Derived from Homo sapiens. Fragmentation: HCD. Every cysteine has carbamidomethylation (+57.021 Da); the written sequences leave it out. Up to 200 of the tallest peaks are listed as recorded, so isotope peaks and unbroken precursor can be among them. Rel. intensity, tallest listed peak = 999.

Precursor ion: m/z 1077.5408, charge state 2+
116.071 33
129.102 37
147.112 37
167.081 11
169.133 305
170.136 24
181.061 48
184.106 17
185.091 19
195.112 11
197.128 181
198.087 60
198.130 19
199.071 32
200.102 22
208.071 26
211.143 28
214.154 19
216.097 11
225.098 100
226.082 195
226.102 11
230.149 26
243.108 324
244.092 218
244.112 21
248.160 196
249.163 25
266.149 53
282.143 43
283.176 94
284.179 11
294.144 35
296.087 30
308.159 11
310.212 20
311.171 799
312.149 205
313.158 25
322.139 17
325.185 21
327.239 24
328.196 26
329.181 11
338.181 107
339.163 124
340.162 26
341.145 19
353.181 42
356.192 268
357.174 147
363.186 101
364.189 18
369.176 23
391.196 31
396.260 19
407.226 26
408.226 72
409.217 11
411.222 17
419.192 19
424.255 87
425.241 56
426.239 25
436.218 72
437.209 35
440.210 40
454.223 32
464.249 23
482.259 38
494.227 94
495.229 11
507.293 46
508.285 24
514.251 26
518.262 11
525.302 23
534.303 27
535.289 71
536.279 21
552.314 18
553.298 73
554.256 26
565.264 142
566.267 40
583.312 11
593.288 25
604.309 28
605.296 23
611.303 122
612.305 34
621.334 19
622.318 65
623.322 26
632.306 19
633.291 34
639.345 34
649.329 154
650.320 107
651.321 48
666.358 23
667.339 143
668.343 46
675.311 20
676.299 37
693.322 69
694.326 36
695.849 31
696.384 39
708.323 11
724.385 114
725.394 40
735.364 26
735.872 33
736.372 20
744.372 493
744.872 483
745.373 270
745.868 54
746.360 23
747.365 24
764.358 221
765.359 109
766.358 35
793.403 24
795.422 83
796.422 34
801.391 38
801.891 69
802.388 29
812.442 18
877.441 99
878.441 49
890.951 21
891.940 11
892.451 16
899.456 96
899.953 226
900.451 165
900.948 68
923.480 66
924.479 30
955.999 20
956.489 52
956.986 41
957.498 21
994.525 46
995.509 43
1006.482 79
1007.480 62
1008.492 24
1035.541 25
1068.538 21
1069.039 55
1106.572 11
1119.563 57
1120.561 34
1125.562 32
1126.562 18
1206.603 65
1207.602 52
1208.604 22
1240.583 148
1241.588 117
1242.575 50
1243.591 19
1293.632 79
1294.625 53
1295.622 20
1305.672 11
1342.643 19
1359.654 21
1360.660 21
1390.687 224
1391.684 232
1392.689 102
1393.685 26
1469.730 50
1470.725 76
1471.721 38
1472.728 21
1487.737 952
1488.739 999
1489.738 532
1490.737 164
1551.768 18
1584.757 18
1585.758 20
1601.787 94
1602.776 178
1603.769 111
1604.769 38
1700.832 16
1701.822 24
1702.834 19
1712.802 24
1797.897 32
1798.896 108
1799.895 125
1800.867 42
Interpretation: QNLPVN[Deamidated]PPSSLEIAQAMDTK [98%]
Mods: deamidation on N6
Chemical formula: C92H152N24O33S
Calculated monoisotopic mass: 2153.0674 Da
Precursor error: -0.2 ppm
Bonds covered: 18 of 19
Precursor neutral mass: 2153.067 Da
Residues whose order the peaks leave open: Q1-N2
Interpreted peaks: 129.102 is y1-H2O, 147.112 is y1, 167.081 is internal PS-H2O, 169.133 is internal PV-CO, 170.136 is internal PV-CO isotope, 185.091 is internal PS, 195.112 is internal PP, 197.128 is internal PV, 198.130 is internal PV isotope, 200.102 is internal AQ, 211.143 is internal LP, 225.098 is b2-H2O, 226.082 is b2-NH3, 226.102 is b2-H2O isotope, 230.149 is y2-H2O, 243.108 is b2, 244.112 is b2 isotope, 248.160 is y2, 249.163 is y2 isotope, 282.143 is internal PPS, 310.212 is internal LPV, 325.185 is internal NLP, 328.196 is a3, 338.181 is b3-H2O, 339.163 is b3-NH3, 356.192 is b3, 363.186 is y3, 364.189 is y3 isotope, 369.176 is internal PPSS, 424.255 is internal NLPV, 425.241 is internal LPVN[Deamidated], 436.218 is b4-NH3, 482.259 is internal PPSSL, 494.227 is y4, 495.229 is y4 isotope, 514.251 is internal PSSLE, 534.303 is b5-H2O, 535.289 is b5-NH3, 552.314 is b5, 565.264 is y5, 566.267 is y5 isotope, 593.288 is internal PVN[Deamidated]PPS, 611.303 is internal PPSSLE, 612.305 is internal PPSSLE isotope, 639.345 is a6, 649.329 is b6-H2O, 667.339 is b6, 668.343 is b6 isotope, 675.311 is y6-H2O, 676.299 is y6-NH3, 693.322 is y6, 694.326 is y6 isotope, 695.849 is y13++, 735.364 is y14-H2O++, 735.872 is y14-H2O++ isotope, 736.372 is y14-H2O++ 2nd isotope, 744.372 is y14++, 744.872 is y14++ isotope, 745.373 is y14++ 2nd isotope, 745.868 is y14++ 3rd isotope, 747.365 is b7-NH3, 764.358 is y7, 765.359 is y7 isotope, 766.358 is y7 2nd isotope, 801.891 is y15++, 802.388 is y15++ isotope, 877.441 is y8, 878.441 is y8 isotope, 899.953 is y17++, 900.451 is y17++ isotope, 900.948 is y17++ 2nd isotope, 956.489 is y18++, 956.986 is y18++ isotope, 1006.482 is y9, 1007.480 is y9 isotope, 1008.492 is y9 2nd isotope, 1068.538 is precursor-H2O++, 1119.563 is y10, 1120.561 is y10 isotope, 1206.603 is y11, 1207.602 is y11 isotope, 1208.604 is y11 2nd isotope, 1293.632 is y12, 1294.625 is y12 isotope, 1295.622 is y12 2nd isotope, 1390.687 is y13, 1391.684 is y13 isotope, 1392.689 is y13 2nd isotope, 1393.685 is y13 3rd isotope, 1469.730 is y14-H2O, 1470.725 is y14-H2O isotope, 1471.721 is y14-H2O 2nd isotope, 1472.728 is y14-H2O 3rd isotope, 1487.737 is y14, 1488.739 is y14 isotope, 1489.738 is y14 2nd isotope, 1490.737 is y14 3rd isotope, 1584.757 is y15-H2O, 1585.758 is y15-H2O isotope, 1602.776 is y15, 1603.769 is y15 isotope, 1604.769 is y15 2nd isotope, 1701.822 is y16, 1702.834 is y16 isotope, 1798.896 is y17, 1799.895 is y17 isotope